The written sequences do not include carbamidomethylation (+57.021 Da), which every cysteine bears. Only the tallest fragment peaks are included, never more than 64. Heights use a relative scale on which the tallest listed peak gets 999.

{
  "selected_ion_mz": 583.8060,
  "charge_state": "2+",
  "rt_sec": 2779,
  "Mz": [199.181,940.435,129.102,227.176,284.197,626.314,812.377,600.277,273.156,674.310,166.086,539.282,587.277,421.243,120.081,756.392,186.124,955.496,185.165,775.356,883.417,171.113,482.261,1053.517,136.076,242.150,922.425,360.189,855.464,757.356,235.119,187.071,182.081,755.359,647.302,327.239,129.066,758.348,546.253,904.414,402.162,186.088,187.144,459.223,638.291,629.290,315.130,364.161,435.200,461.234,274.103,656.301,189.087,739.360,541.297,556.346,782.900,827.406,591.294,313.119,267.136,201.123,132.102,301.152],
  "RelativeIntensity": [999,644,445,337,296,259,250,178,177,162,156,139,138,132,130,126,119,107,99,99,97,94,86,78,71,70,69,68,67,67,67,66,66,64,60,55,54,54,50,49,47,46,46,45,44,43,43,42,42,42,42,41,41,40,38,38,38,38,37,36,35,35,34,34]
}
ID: LLGAGESGKSTF (high)
Modifications: none
Formula: C51H83N13O18
Matched intensity: 61%
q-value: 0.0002
Residues the ladder does not order: K9-S10
Annotated peaks: y1 166.09, y2 267.14, y4 482.26, y5 539.28, y6 626.31, y7 755.36, y8 812.38, y9 883.42, y10 940.44, y11 1053.52, b2 227.18, b3 284.20, b6 541.30, y10-H2O 922.43, a2 199.18, int. GA 129.07, int. LG 171.11, int. GAG 186.09, int. GK 186.12, int. GE 187.07, int. ST 189.09, int. LGA 242.15, int. SGK 273.16, int. GES 274.10, int. GAGE 315.13, int. SGKS 360.19, F immonium 120.08

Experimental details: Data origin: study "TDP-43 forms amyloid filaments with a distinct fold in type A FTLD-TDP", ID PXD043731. This one is from Homo sapiens. Cleavage enzyme: chymotrypsin. Measured on Orbitrap Eclipse (HCD).